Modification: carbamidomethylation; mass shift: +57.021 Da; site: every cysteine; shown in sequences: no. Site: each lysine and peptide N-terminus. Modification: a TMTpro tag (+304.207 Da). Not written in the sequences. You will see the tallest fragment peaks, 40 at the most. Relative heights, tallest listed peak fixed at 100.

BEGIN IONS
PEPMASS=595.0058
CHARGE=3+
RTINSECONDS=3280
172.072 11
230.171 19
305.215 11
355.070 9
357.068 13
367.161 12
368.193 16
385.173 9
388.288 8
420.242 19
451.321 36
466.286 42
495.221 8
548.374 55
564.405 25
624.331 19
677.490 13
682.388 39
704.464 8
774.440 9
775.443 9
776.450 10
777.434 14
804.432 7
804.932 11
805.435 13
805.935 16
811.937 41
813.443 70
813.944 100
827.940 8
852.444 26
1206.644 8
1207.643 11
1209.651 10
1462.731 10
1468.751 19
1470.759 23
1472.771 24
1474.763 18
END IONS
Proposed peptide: DGFIDKND[-18.0106]LR
Reliability: unlikely
Precursor neutral mass: 1781.996 Da
Fragment matches:
- y5++, 466.286
- y9++, 682.388
- b5, 852.444
- b1, 420.242
- b3, 624.331
- y3-NH3, 368.193
- tag ion, 305.215

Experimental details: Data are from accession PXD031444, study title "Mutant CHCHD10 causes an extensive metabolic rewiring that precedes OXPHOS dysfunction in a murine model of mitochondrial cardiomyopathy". Organism of origin: Mus musculus. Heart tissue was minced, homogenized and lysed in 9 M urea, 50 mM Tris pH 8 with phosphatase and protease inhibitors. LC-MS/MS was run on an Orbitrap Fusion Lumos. The sample: material: heart. The peptides come from proteins digested with trypsin. These are HCD spectra acquired on Orbitrap Fusion Lumos.